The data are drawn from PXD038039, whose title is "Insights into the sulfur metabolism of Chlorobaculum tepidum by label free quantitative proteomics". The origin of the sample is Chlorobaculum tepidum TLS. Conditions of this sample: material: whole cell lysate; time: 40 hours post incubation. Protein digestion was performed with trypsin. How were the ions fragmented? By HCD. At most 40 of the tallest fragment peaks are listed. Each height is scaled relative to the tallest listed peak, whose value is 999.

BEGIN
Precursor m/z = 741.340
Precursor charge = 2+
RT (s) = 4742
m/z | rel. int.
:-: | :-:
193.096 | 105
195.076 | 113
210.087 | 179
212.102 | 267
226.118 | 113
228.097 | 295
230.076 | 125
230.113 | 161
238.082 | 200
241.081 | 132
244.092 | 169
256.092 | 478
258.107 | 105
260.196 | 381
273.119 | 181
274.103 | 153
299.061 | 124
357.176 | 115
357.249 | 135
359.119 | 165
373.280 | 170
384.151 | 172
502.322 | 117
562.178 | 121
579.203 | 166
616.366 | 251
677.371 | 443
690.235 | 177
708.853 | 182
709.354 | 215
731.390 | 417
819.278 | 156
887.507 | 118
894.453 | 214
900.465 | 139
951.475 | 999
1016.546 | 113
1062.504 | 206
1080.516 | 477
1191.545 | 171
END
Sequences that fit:
* DGTQEGYDNEILK (99%)
Explained intensity: 61%
Bond coverage: 9 of 12
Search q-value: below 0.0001
Protein: Imidazole glycerol phosphate synthase subunit HisF (hisF, Q8KCB0)
Position in protein: 176-188
Neutral mass: 1480.665 Da
Residues whose order the peaks leave open: D1-T3, L12-K13
Assigned peaks: 951.475 (y8), 256.092 (b3-H2O), 1080.516 (y9), 731.390 (y6), 260.196 (y2), 212.102 (TQ-H2O internal), 616.366 (y5), 894.453 (y7), 1062.504 (y9-H2O), 384.151 (b4-H2O), 1191.545 (y10-NH3), 373.280 (y3), 244.092 (NE internal), 359.119 (DNE internal), 230.113 (TQ internal), 274.103 (b3), 230.076 (DN internal), 502.322 (y4), 357.176 (NEI internal), 258.107 (QE internal)